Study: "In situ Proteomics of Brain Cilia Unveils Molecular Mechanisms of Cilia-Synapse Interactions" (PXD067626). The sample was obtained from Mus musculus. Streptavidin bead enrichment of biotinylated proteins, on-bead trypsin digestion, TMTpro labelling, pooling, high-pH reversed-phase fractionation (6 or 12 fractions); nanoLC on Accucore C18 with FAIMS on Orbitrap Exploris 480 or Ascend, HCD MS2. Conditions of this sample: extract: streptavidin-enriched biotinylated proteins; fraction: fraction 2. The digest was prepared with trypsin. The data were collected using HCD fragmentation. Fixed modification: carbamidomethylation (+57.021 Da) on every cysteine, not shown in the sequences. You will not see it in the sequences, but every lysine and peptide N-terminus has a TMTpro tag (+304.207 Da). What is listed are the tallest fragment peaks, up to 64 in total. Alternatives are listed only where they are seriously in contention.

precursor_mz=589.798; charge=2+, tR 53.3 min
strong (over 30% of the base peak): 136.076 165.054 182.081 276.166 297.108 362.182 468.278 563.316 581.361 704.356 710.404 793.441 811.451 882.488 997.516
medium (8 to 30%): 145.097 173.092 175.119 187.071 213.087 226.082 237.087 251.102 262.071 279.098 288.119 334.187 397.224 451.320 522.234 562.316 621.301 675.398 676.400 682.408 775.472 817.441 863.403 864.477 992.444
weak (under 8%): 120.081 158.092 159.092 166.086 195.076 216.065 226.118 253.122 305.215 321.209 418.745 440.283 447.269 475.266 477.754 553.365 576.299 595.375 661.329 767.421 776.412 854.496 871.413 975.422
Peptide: YLETADY - confident
Modified residues: only the fixed ones
Molecular formula: C48[13C]7H80N8[15N]2O18
Theoretical neutral mass: 1177.5828 Da
Explained intensity: 53%
Bond coverage: 6 of 6
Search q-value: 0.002
Observed mass: 1177.581 Da
Order not shown by the fragments: none
Assigned peaks:
- immonium Y, 136.076
- TA-CO internal, 145.097
- TA internal, 173.092
- y1, 182.081
- AD internal, 187.071
- y2-H2O, 279.098
- TAD internal, 288.119
- y2, 297.108
- intact tag, 305.215
- a1, 440.283
- b1, 468.278
- a2, 553.365
- b2, 581.361
- a3, 682.408
- b3, 710.404
- b4-H2O, 793.441
- b4, 811.451
- a5, 854.496
- b5-H2O, 864.477
- b5, 882.488
- b6, 997.516